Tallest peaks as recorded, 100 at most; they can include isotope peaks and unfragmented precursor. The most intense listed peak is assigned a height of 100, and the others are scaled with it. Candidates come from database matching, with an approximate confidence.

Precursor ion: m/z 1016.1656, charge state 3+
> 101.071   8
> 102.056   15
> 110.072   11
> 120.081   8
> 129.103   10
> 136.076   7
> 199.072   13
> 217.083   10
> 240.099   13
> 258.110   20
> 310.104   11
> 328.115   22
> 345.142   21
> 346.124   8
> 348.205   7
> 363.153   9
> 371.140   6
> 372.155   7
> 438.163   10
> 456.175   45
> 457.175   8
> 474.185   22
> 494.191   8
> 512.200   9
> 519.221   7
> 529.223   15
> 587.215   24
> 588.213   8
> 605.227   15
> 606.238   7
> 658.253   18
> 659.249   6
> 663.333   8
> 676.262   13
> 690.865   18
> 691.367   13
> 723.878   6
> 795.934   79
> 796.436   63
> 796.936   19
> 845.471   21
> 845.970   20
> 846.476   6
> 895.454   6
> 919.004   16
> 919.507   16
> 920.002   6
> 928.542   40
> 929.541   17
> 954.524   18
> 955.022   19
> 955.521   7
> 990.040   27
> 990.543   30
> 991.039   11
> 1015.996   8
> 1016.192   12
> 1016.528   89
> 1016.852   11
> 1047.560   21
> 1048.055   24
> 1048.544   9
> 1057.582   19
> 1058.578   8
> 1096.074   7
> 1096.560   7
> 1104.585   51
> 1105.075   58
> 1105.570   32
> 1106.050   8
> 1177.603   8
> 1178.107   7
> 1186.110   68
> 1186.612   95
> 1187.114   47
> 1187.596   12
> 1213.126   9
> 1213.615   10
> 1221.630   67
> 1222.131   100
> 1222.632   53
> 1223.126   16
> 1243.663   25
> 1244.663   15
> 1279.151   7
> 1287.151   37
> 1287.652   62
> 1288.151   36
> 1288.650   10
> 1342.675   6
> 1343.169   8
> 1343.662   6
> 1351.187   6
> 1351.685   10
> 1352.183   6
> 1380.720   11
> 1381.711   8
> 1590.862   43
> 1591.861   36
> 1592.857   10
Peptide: ESEQMAYNDAAFVPLHWEPLSWAARK
Probability correct: 99%
Modified residues: none
Chemical formula: C139H200N36O40S
Precursor mass error: +10.1 ppm
Bonds covered: 16 of 25
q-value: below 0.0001
From protein: Oligopeptide/dipeptide ABC transporter, periplasmic oligopeptide/dipeptide-binding protein (DVU_0169, Q72FP4)
Location: 472-497
Peaks accounted for: immonium Q = 101.071; a1 = 102.056; immonium H = 110.072; immonium F = 120.081; y1-H2O = 129.103; immonium Y = 136.076; b2-H2O = 199.072; b2 = 217.083; EQ-H2O internal = 240.099; EQ internal = 258.110; b3-H2O = 328.115; SEQ internal = 345.142; b3 = 346.124; PLH internal = 348.205; NDAA internal = 372.155; b4-H2O = 456.175; b4-H2O 13C = 457.175; b4 = 474.185; b5-H2O = 587.215; b5 = 605.227; b6-H2O = 658.253; PLHWE internal = 663.333; b6 = 676.262; y11^2+ = 690.865; y11^2+ 13C = 691.367; y13^2+ = 795.934; y13^2+ 13C = 796.436; y13^2+ 13C2 = 796.936; y14^2+ = 845.471; y14^2+ 13C = 845.970; y14^2+ 13C2 = 846.476; y15^2+ = 919.004; y15^2+ 13C = 919.507; y15^2+ 13C2 = 920.002; y8 = 928.542; y8 13C = 929.541; y16^2+ = 954.524; y16^2+ 13C = 955.022; y16^2+ 13C2 = 955.521; y17^2+ = 990.040; y17^2+ 13C = 990.543; y17^2+ 13C2 = 991.039; y18^2+ = 1047.560; y18^2+ 13C = 1048.055; y9 = 1057.582; y9 13C = 1058.578; y19-NH3^2+ = 1096.074; y19^2+ = 1104.585; y20-NH3^2+ = 1177.603; y20-NH3^2+ 13C = 1178.107; y20^2+ = 1186.110; y20^2+ 13C = 1186.612; y20^2+ 13C2 = 1187.114; y21-NH3^2+ = 1213.126; y21^2+ = 1221.630; y21^2+ 13C = 1222.131; y21^2+ 13C2 = 1222.632; y21^2+ 13C3 = 1223.126; y10 = 1243.663; y10 13C = 1244.663; y22^2+ = 1287.151; y22^2+ 13C = 1287.652; y22^2+ 13C2 = 1288.151; y22^2+ 13C3 = 1288.650; y23-NH3^2+ = 1342.675; y23-NH3^2+ 13C = 1343.169; y23-NH3^2+ 13C2 = 1343.662; y23^2+ = 1351.187; y23^2+ 13C = 1351.685; y23^2+ 13C2 = 1352.183; y11 = 1380.720; y13 = 1590.862; y13 13C = 1591.861; y13 13C2 = 1592.857

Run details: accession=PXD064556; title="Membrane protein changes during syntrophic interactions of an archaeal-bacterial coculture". The study's record names Nitratidesulfovibrio vulgaris str. Hildenborough and Methanococcus maripaludis S2. The sample: material: whole cells; medium: CCMA medium, anaerobic, 37 °C; time: stationary phase. Digestion was done with trypsin. Spectra from Orbitrap Exploris 480, fragmentation method HCD.